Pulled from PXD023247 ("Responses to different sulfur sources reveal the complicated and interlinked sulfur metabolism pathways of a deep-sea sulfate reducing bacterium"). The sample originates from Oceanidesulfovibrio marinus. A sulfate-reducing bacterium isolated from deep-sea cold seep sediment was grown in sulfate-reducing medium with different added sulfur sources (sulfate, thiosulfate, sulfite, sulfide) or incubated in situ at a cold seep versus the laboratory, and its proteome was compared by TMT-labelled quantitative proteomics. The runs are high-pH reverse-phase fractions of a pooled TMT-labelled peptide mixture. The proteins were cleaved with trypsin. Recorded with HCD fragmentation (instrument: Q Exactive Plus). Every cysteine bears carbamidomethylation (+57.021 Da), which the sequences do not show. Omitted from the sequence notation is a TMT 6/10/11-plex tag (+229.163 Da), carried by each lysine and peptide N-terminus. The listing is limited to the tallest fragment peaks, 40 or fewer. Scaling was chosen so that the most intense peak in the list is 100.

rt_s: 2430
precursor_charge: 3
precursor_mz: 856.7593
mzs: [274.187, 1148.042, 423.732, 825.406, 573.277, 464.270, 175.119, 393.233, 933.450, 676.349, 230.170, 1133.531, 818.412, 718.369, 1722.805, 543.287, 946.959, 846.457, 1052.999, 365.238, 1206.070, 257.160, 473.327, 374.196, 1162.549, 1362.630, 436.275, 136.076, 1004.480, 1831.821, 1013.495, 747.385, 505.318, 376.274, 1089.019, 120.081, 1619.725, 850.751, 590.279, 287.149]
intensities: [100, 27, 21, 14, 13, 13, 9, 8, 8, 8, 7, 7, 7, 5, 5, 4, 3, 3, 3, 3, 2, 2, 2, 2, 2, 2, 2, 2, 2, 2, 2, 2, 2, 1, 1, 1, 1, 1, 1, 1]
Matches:
1) YAPDAADAEPTYLDFRPGDVR (firm)
Mods: only the fixed ones; Elemental formula: C112[13C]4H171N28[15N]O37; Theoretical neutral mass: 2567.2495 Da; Precursor error: +2.5 ppm; Bonds covered: 11 of 20; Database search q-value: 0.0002
Matched peaks: {"120.081": "F immonium", "136.076": "Y immonium", "175.119": "y(1)", "230.170": "whole tag", "257.160": "y(2)-NH3", "274.187": "y(2)", "365.238": "a(1)", "393.233": "b(1)", "423.732": "y(7)++", "436.275": "a(2)", "464.270": "b(2)", "543.287": "y(5)", "590.279": "int PTYLD", "676.349": "b(4)", "718.369": "y(12)++", "747.385": "b(5)", "846.457": "y(7)", "850.751": "precursor-H2O+++", "933.450": "b(7)", "946.959": "y(17)++", "1004.480": "b(8)", "1013.495": "b(16)++", "1052.999": "y(19)++", "1133.531": "b(9)", "1148.042": "b(19)++", "1722.805": "b(14)"}